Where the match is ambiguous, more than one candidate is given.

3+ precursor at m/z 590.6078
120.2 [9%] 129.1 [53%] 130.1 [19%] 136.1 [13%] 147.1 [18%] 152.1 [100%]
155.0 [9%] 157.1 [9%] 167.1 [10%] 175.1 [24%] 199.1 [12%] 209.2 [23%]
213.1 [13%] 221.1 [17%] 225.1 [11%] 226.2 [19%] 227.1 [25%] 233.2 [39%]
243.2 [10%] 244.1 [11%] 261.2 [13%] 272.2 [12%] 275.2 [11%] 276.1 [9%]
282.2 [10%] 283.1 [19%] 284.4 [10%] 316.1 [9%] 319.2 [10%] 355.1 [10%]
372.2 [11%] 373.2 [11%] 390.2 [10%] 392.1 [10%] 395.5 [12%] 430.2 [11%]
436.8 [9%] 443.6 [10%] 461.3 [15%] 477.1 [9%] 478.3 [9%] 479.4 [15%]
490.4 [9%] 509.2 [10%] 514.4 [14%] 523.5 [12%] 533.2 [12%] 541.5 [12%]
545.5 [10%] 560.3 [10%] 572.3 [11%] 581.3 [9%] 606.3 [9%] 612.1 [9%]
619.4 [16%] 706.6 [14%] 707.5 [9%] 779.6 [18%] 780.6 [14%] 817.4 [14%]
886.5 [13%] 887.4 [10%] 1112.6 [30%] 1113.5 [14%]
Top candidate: IFGNKPES[Phospho]PTSAAQDK
Confidence: 0.98
Lower-ranked matches: -
Elemental formula: C73H117N20O29P
Error: -1.0 ppm
Bond coverage: 7 of 15
Protein match: Nephrocystin-4 (Nphp4, P59240)
Protein positions: 138-153
Species: Mus musculus
Observed mass: 1768.802 Da
Order not fixed by the main ion series: I1-F2, G3-K5, P6-S8, P9-T10, S11-A12, Q14-D15
Interpreted peaks: imm(F) at 120.2 | y1-H2O at 129.1 | y1 at 147.1 | a2 at 233.2 | b2-H2O at 243.2 | b2 at 261.2 | y3 at 390.2 | y4 at 461.3 | b9-H3PO4++ or b8++ at 477.1 | b5 at 560.3 | y6 at 619.4 | y8 at 817.4 | y9-H3PO4 at 886.5 | y11-H3PO4 at 1112.6

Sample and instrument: The sample was sourced from Mus musculus. The instrument in this experiment was Orbitrap Fusion Lumos. The fragment scans are low resolution (about ±0.5 m/z).